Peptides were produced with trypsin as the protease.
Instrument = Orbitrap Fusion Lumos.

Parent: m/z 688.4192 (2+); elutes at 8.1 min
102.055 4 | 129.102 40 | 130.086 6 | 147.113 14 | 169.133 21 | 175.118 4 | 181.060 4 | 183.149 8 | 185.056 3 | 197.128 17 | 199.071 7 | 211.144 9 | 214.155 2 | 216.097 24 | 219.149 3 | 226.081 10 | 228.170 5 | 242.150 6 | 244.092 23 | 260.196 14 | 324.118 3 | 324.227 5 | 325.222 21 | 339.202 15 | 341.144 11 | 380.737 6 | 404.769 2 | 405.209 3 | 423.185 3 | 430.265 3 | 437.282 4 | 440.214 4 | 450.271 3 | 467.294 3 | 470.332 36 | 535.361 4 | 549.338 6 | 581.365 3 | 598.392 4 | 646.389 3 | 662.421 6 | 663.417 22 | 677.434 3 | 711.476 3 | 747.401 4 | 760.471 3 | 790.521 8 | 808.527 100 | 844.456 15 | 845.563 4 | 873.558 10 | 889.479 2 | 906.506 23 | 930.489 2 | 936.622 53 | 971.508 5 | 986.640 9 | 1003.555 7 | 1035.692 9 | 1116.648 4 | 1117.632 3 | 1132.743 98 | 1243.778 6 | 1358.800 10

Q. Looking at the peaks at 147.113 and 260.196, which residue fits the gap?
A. The gap is 113.083, which matches leucine or isoleucine (L/I), residue mass 113.084.

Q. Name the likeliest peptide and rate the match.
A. NEPVKPLQPLIK
P(correct): 99%

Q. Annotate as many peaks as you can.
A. 808.527 (y7), 1132.743 (y10), 936.622 (y8), 129.102 (y1-H2O), 470.332 (y4), 216.097 (a2), 244.092 (b2), 906.506 (b8), 663.417 (internal-PVKPLQ), 169.133 (internal-PV-CO), 325.222 (internal-PVK), 197.128 (internal-PV), 339.202 (internal-PLQ), 147.113 (y1), 260.196 (y2), 341.144 (b3), 226.081 (b2-H2O), 1035.692 (y9), 211.144 (internal-PL), 183.149 (internal-PL-CO), 1003.555 (b9), 130.086 (y1-NH3), 1243.778 (y11-H2O), 662.421 (internal-PLQPLI), 242.150 (internal-LQ), 549.338 (internal-PLQPL), 228.170 (internal-VK), 324.227 (internal-PLI), 440.214 (b4), 102.055 (E immonium), 1116.648 (b10), 598.392 (y5), 535.361 (internal-PVKPL), 581.365 (y5-NH3), 423.185 (b4-NH3), 467.294 (internal-KPLQ), 324.118 (b3-NH3), 711.476 (y6), 214.155 (internal-LQ-CO), 889.479 (b8-NH3), 404.769 (y7²⁺)

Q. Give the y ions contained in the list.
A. y1, y2, y4, y5, y6, y7, y8, y9 and y10.

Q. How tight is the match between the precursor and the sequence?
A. Calculated m/z 688.4190 implies an error of +0.3 ppm.

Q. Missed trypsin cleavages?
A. No, none.

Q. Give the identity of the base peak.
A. The peak at m/z 808.527 is assigned to y7, which represents the last 7 residues (PLQPLIK), charge 1+.